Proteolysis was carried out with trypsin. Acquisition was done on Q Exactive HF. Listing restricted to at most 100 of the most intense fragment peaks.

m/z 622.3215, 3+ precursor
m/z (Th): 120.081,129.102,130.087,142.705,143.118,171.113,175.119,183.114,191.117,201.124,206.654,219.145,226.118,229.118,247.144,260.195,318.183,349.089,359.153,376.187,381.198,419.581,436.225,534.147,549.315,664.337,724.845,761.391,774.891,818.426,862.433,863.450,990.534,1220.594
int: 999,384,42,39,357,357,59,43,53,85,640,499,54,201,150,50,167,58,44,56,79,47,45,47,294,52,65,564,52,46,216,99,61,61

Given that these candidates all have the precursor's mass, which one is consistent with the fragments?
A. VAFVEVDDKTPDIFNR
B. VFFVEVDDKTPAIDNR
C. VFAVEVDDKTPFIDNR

The answer is A, VAFVEVDDKTPDIFNR. Matches (b and y ions) = 12 for A, 2 for B and 10 for C.

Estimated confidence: 99%
Ions assigned: 175.119 y1; 436.225 y3; 549.315 y4; 664.337 y5; 761.391 y6; 381.198 y6^2+; 862.433 y7; 990.534 y8; 1220.594 y10; 724.845 y12^2+; 171.113 b2; 318.183 b3; 143.118 a2; 201.124 int. VE-28; 229.118 int. VE; 247.144 int. FV; 359.153 int. DDK; 376.187 int. FVE; 120.081 immonium F